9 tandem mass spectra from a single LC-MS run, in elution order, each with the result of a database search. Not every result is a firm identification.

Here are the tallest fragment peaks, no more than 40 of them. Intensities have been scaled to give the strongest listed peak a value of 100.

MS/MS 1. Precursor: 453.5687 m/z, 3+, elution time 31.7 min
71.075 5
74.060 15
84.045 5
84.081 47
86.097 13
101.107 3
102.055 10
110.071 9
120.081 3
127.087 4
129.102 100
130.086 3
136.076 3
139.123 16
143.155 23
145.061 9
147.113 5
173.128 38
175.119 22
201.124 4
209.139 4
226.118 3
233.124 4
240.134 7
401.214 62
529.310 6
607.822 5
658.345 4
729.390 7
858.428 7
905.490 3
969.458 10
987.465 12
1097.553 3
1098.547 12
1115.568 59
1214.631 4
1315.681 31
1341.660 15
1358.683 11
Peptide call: [+43.0058]-TVKEEAEKPER
Assignment confidence: 0.75
Precursor neutral mass: 1357.684 Da
Labelled peaks:
401.214 → y3
1115.568 → y9
84.081 → Imm-K-NH3
175.119 → y1
74.060 → Imm-T
987.465 → y8
1098.547 → y9-NH3
1358.683 → p
969.458 → y8-H2O
102.055 → Imm-E
145.061 → b1
729.390 → y6
858.428 → y7
529.310 → y4
84.045 → Imm-E-H2O
607.822 → y10++
1214.631 → y10
658.345 → y5
1097.553 → y9-H2O
101.107 → Imm-K
226.118 → b2-H2O

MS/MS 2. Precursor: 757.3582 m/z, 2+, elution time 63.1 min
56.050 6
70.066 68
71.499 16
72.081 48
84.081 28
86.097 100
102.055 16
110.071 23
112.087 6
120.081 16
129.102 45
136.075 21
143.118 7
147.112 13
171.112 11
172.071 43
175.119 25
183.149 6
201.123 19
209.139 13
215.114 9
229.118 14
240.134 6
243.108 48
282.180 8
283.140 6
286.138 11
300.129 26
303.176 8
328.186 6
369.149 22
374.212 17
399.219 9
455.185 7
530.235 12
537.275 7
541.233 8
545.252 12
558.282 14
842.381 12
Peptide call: [+43.0058]-AGAGSATLSM[+15.9949]AYAGAR
Assignment confidence: 0.90
Chemical formula: C61H100N20O23S
Calculated mass: 1512.6991 Da
Matched intensity: 47%
Bonds covered: 8 of 15
Precursor neutral mass: 1512.702 Da
Labelled peaks:
86.097 → Imm-L/I
243.108 → b3
172.071 → b2
300.129 → b4
175.119 → y1
369.149 → b5-H2O
136.075 → Imm-Y
201.123 → LS internal
374.212 → y4
842.381 → y8
215.114 → a3
541.233 → b7-H2O
303.176 → y3
537.275 → y5
112.087 → Imm-R-NH3

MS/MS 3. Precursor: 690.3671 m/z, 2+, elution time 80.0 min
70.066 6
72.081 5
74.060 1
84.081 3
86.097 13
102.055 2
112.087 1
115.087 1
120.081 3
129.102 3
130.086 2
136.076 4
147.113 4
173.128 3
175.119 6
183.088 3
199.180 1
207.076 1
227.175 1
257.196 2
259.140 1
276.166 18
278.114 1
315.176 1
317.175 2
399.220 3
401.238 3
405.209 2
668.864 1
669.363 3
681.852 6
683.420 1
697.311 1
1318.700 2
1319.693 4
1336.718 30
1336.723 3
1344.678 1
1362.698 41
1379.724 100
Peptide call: [+43.0058]-RISGLIYEETR
Assignment confidence: 0.40
Precursor neutral mass: 1378.720 Da
Labelled peaks:
1379.724 → p
276.166 → y2
86.097 → Imm-L/I
175.119 → y1
681.852 → p-NH3++
136.076 → Imm-Y
405.209 → y3
102.055 → Imm-E
259.140 → y2-NH3
74.060 → Imm-T
112.087 → Imm-R-NH3
697.311 → y5
683.420 → b6

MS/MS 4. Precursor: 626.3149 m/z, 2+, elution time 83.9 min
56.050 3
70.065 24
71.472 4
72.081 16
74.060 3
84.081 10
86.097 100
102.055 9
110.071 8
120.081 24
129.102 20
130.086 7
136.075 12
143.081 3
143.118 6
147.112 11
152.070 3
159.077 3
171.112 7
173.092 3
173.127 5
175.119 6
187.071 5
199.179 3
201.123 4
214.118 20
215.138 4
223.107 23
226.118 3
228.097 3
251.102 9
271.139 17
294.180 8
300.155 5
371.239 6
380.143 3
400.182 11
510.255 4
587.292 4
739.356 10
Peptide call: [+43.0058]-GLGEISAASEFK
Assignment confidence: 0.90
Chemical formula: C54H86N14O20
Calculated mass: 1250.6143 Da
Matched intensity: 67%
Bonds covered: 7 of 11
Precursor neutral mass: 1250.615 Da
Labelled peaks:
86.097 → Imm-L/I
120.081 → Imm-F
129.102 → y1-H2O
214.118 → b2
271.139 → b3
400.182 → b4
147.112 → y1
84.081 → Imm-K-NH3
739.356 → y7
102.055 → Imm-E
294.180 → y2
171.112 → LG internal
130.086 → y1-NH3
143.118 → LG-CO internal
173.127 → IS-CO internal
300.155 → LGE internal
187.071 → GE internal
201.123 → IS internal
510.255 → y4
143.081 → AA internal
159.077 → SA internal

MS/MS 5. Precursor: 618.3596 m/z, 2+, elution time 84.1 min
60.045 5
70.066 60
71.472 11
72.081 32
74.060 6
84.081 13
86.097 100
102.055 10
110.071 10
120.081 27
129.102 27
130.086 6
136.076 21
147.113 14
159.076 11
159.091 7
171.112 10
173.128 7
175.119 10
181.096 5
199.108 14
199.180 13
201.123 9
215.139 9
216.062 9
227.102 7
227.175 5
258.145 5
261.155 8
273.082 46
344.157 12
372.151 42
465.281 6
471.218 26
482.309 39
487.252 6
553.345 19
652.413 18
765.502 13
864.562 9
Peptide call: [+43.0058]-GDGVVLVAPPLR
Assignment confidence: 0.90
Chemical formula: C55H94N16O16
Calculated mass: 1234.7034 Da
Matched intensity: 64%
Bonds covered: 8 of 11
Precursor neutral mass: 1234.705 Da
Labelled peaks:
86.097 → Imm-L/I
70.066 → Imm-P
273.082 → b3
372.151 → b4
482.309 → y4
72.081 → Imm-V
471.218 → b5
553.345 → y5
652.413 → y6
765.502 → y7
344.157 → a4
171.112 → VA internal
175.119 → y1
864.562 → y8
216.062 → b2
465.281 → y4-NH3

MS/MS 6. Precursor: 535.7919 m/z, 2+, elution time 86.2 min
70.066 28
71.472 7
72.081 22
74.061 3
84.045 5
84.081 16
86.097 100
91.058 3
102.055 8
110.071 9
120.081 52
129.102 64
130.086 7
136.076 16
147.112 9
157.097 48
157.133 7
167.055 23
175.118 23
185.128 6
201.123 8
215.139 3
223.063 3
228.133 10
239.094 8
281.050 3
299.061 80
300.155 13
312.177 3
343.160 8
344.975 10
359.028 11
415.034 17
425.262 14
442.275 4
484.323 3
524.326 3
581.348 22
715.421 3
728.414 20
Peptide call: [+43.0058]-LADFGVLHR
Assignment confidence: 0.85
Chemical formula: C48H75N15O13
Calculated mass: 1069.5669 Da
Matched intensity: 57%
Bonds covered: 8 of 8
Precursor neutral mass: 1069.569 Da
Labelled peaks:
86.097 → Imm-L/I
129.102 → a1
120.081 → Imm-F
157.097 → b1
175.118 → y1
72.081 → Imm-V
581.348 → y5
728.414 → y6
425.262 → y3
228.133 → b2
110.071 → Imm-H
343.160 → b3
524.326 → y4
312.177 → y2

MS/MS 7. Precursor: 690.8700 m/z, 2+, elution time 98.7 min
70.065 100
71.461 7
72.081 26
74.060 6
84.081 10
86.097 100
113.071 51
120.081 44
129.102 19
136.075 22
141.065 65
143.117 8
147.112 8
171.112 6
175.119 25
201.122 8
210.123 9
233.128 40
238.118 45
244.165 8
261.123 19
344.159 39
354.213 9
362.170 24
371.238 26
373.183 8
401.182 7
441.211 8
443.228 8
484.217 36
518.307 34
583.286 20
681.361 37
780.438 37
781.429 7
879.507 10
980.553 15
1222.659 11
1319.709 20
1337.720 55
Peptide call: [+43.0058]-PPYTVVYFPVR
Assignment confidence: 0.85
Chemical formula: C68H97N15O16
Calculated mass: 1379.7238 Da
Matched intensity: 71%
Bonds covered: 8 of 10
Precursor neutral mass: 1379.725 Da
Labelled peaks:
70.065 → Imm-P
141.065 → b1
113.071 → a1
238.118 → b2
120.081 → Imm-F
233.128 → PY-CO internal
344.159 → PYT-H2O internal
780.438 → y6
484.217 → b4-H2O
518.307 → y4
72.081 → Imm-V
371.238 → y3
175.119 → y1
362.170 → PYT internal
136.075 → Imm-Y
583.286 → b5-H2O
261.123 → PY internal
980.553 → y8
1222.659 → y10-H2O
879.507 → y7
354.213 → y3-NH3
210.123 → a2
201.122 → TV internal
373.183 → a3
401.182 → b3
74.060 → Imm-T

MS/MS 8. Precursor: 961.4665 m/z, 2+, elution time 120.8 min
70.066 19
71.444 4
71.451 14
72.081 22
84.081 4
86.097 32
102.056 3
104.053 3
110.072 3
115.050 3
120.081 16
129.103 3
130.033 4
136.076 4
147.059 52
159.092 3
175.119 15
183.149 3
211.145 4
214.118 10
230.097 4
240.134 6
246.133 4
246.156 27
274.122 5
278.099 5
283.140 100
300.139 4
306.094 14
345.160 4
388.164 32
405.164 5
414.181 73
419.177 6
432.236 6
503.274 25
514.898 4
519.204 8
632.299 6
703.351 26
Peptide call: [+43.0058]-AVC[+71.0371]MLSNTTAIAEAWAR
Assignment confidence: 0.90
Chemical formula: C81H132N24O26S2
Calculated mass: 1920.9186 Da
Matched intensity: 39%
Bonds covered: 9 of 16
Precursor neutral mass: 1920.918 Da
Labelled peaks:
86.097 → Imm-L/I
388.164 → b3
246.156 → y2
703.351 → y6
503.274 → y4
72.081 → Imm-V
175.119 → y1
214.118 → b2
519.204 → b4
419.177 → C[+71.0371]ML internal
432.236 → y3
405.164 → VC[+71.0371]M internal
102.056 → Imm-E
159.092 → Imm-W
104.053 → Imm-M
115.050 → b1

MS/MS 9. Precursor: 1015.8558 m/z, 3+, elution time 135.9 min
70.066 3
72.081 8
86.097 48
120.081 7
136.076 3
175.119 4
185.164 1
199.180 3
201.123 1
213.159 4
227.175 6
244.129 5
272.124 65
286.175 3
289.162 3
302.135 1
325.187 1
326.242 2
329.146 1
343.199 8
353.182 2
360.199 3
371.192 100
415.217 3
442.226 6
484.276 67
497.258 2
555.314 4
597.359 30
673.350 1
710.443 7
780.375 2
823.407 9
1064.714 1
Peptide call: [+43.0058]-DLVILLYETALLSSGFSLEDPQTHANR
Assignment confidence: 0.35
Precursor neutral mass: 3044.546 Da
Labelled peaks:
371.192 → b3
484.276 → b4
272.124 → b2
86.097 → Imm-L/I
597.359 → b5
72.081 → Imm-V
343.199 → a3
710.443 → b6
120.081 → Imm-F
227.175 → IL internal
244.129 → a2
175.119 → y1
213.159 → LV internal
360.199 → y3
136.076 → Imm-Y
289.162 → y2
70.066 → Imm-P
199.180 → IL-CO internal
415.217 → ETAL internal
286.175 → TAL internal
326.242 → LVI internal
497.258 → y4
353.182 → b3-H2O
201.123 → LS internal
185.164 → LV-CO internal
302.135 → ETA internal

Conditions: Organism of origin: Homo sapiens. Proteolysis was carried out with trypsin. The measurements were made on Q Exactive.